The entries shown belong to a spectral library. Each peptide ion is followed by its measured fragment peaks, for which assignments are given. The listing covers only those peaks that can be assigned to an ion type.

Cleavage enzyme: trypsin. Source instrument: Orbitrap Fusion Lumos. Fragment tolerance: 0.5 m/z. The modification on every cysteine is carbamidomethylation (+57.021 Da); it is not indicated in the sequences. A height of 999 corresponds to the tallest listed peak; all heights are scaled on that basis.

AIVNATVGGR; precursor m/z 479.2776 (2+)
157.13	236	a2 or y1-H2O
175.16	42	y1
185.18	206	b2
214.18	61	y2-H2O
284.17	58	b3
289.21	78	y3
388.22	129	y4
451.36	54	b5-H2O
470.56	93	parent-H2O^2
489.32	295	y5
552.40	33	b6-H2O
560.27	366	y6
657.38	100	y7-NH3
674.36	899	y7
756.44	122	y8-NH3
773.45	999	y8
Conf.: 99%

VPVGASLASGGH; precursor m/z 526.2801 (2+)
156.07	35	y1
169.10	133	a2
197.17	169	b2
270.19	27	y3
296.27	40	b3
325.27	56	a4
357.15	72	y4
424.28	23	b5
428.30	111	y5
476.88	999	y11^2
511.32	25	b6
541.34	61	y6
596.33	22	a7
628.32	198	y7
699.43	79	y8
700.24	22	y8 iso1
738.48	52	y9-H2O
756.39	771	y9
837.54	31	y10-H2O
855.47	452	y10
952.59	134	y11
Conf.: 99%

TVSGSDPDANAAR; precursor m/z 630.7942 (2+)
173.14	203	a2
201.16	82	b2
357.83	80	y7^2
431.28	29	y4
502.33	107	y5
519.34	42	a6
529.25	47	b6-H2O
617.35	38	y6
714.40	659	y7
731.36	36	a8
829.43	120	y8
916.43	82	y9
973.51	182	y10
1042.47	63	y11-H2O
1060.53	999	y11
Conf.: 99%

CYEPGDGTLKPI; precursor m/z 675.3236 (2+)
229.17	311	y2
296.19	523	a2
324.18	292	b2
357.31	102	y3
425.22	51	a3
435.22	34	b3-H2O
453.19	430	b3
628.44	90	y6
862.43	59	b8-H2O
880.37	44	b8
897.57	999	y9
975.49	74	b9-H2O
993.55	70	b9
1008.61	122	y10-H2O
1026.66	269	y10
Conf.: 99%

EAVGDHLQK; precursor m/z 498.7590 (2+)
173.11	97	a2
183.01	59	b2-H2O
201.13	176	b2
258.19	65	y2-NH3
282.11	75	b3-H2O
349.35	139	y6^2
388.15	135	y3
398.88	264	y7^2
434.45	169	y8^2
489.92	999	parent-H2O^2
525.35	200	y4
591.18	164	b6-H2O
640.35	120	y5
679.43	58	y6-H2O
697.39	870	y6
796.46	416	y7
832.46	195	b8-H2O
850.55	129	b8 or y8-NH3
867.54	78	y8
Conf.: 99%